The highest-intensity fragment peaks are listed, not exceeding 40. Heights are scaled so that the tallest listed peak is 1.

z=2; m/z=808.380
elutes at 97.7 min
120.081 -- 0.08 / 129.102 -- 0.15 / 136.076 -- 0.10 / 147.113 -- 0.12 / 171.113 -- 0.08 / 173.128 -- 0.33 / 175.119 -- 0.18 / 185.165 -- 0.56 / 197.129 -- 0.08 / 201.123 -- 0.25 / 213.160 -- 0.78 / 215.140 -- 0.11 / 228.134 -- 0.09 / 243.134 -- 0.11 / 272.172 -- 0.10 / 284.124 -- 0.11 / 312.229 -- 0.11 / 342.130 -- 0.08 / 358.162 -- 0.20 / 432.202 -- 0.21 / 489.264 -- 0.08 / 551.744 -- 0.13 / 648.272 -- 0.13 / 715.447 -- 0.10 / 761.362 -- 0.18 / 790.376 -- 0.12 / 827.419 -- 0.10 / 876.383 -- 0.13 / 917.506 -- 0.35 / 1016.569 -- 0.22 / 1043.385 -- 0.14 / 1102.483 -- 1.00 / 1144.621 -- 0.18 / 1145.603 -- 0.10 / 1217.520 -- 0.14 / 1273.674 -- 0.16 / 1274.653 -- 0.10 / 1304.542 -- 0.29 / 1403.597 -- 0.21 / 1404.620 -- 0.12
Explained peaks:
y1+ +R	175.119
y2+ +P	272.172
y3+ +C(cam)	432.202
y5+ +TD	648.272
y6+ +I	761.362
y7+ +D	876.383
y9+ +PE	1102.483
y9++	551.744
y10+ +D	1217.520
y11+ +S	1304.542
y12+ +V	1403.597
b2+ +IV	213.160
b3+ +V	312.229
a2+	185.165
internal IT-H2O	197.129
internal IT	215.140
internal DPE	342.130
internal EDI	358.162
Top hit: IVVSDPEDITDC(cam)PR
Estimated confidence: 0.99
Chemical formula: C67H110N18O26S
Share of listed intensity explained: 59%
Bond coverage: 10 of 13
Order taken from the database: I1-V2, P6-E7, T10-D11

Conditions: Biological source: Homo sapiens. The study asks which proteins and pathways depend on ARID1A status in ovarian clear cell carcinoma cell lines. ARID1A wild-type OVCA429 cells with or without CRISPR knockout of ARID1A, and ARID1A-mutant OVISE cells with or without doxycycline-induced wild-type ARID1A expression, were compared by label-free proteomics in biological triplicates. Note that fragmentation was by HCD.